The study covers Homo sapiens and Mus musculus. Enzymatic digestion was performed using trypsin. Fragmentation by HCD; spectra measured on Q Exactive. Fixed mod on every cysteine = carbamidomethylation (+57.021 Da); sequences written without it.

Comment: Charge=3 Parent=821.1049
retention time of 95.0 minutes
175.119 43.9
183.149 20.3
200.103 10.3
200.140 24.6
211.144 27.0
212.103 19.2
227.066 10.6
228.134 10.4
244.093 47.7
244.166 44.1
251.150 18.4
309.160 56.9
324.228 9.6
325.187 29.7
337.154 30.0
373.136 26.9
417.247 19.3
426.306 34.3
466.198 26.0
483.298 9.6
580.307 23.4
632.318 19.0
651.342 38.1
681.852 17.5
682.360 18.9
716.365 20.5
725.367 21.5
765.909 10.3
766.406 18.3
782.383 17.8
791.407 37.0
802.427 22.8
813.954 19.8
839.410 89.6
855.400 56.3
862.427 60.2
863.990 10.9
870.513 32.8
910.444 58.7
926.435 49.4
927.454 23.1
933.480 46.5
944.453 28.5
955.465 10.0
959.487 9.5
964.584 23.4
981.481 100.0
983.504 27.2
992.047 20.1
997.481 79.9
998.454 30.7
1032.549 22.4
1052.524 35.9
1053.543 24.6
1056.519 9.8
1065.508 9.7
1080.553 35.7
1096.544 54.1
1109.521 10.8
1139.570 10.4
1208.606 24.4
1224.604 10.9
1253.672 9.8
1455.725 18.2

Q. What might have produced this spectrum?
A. ALKLPNLVDM(ox)AAQVAAGMAYIER
How sure: 0.98

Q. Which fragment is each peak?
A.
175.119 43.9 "y1"
183.149 20.3 "unknown"
200.103 10.3 "int AAG"
200.140 24.6 "unknown"
211.144 27.0 "unknown"
212.103 19.2 "unknown"
227.066 10.6 "unknown"
228.134 10.4 "unknown"
244.093 47.7 "unknown"
244.166 44.1 "unknown"
251.150 18.4 "unknown"
309.160 56.9 "unknown"
324.228 9.6 "unknown"
325.187 29.7 "int LPN"
337.154 30.0 "unknown"
373.136 26.9 "unknown"
417.247 19.3 "y3"
426.306 34.3 "b4"
466.198 26.0 "unknown"
483.298 9.6 "unknown"
580.307 23.4 "y4"
632.318 19.0 "unknown"
651.342 38.1 "y5"
681.852 17.5 "unknown"
682.360 18.9 "unknown"
716.365 20.5 "unknown"
725.367 21.5 "unknown"
765.909 10.3 "unknown"
766.406 18.3 "unknown"
782.383 17.8 "y6"
791.407 37.0 "unknown"
802.427 22.8 "unknown"
813.954 19.8 "unknown"
839.410 89.6 "y7"
855.400 56.3 "unknown"
862.427 60.2 "unknown"
863.990 10.9 "unknown"
870.513 32.8 "unknown"
910.444 58.7 "y8"
926.435 49.4 "unknown"
927.454 23.1 "unknown"
933.480 46.5 "unknown"
944.453 28.5 "unknown"
955.465 10.0 "unknown"
959.487 9.5 "unknown"
964.584 23.4 "b9"
981.481 100.0 "y9"
983.504 27.2 "unknown"
992.047 20.1 "unknown"
997.481 79.9 "unknown"
998.454 30.7 "unknown"
1032.549 22.4 "unknown"
1052.524 35.9 "unknown"
1053.543 24.6 "unknown"
1056.519 9.8 "unknown"
1065.508 9.7 "unknown"
1080.553 35.7 "y10"
1096.544 54.1 "unknown"
1109.521 10.8 "unknown"
1139.570 10.4 "unknown"
1208.606 24.4 "y11"
1224.604 10.9 "unknown"
1253.672 9.8 "b12"
1455.725 18.2 "unknown"

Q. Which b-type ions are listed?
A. b4, b9 and b12.

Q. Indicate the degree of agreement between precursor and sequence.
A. The calculated m/z comes out at 821.1029, for an error of +2.4 ppm.